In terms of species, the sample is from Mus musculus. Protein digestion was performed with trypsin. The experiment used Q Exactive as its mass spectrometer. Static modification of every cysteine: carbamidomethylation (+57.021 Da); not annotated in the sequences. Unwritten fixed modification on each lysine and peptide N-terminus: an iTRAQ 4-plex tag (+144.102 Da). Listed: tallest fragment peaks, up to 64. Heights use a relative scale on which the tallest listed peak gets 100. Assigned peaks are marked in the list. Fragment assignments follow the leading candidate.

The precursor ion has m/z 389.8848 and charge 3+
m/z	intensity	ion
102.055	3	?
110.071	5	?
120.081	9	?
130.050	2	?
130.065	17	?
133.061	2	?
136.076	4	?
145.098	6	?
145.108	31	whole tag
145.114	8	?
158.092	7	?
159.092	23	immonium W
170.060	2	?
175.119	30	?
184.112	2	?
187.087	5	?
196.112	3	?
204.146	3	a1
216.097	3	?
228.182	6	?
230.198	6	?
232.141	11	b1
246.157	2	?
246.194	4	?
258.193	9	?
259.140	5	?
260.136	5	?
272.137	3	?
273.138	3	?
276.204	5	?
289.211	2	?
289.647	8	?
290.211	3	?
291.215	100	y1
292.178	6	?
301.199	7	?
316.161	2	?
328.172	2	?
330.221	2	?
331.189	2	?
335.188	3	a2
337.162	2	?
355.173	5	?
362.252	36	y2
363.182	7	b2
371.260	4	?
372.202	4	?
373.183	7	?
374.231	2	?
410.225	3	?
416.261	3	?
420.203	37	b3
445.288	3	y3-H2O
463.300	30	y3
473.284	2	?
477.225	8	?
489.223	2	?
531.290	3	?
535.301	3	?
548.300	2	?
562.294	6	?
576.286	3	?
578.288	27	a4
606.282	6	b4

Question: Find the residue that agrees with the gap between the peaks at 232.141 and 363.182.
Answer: Between the peaks lies a gap of 131.041, matching methionine (M), for which the residue mass is 131.040.

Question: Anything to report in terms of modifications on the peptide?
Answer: No, nothing to report.

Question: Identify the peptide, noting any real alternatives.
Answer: SMGWVTAK
Certainty: very high, 99%

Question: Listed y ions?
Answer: y1, y2 and y3.

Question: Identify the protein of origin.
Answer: Glycerol kinase 2 (Gk2, Q9WU65), residues 510 to 517.

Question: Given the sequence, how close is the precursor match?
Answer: Theory gives m/z 389.8860; the error is then -3.1 ppm.

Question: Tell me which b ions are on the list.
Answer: b1, b2, b3 and b4.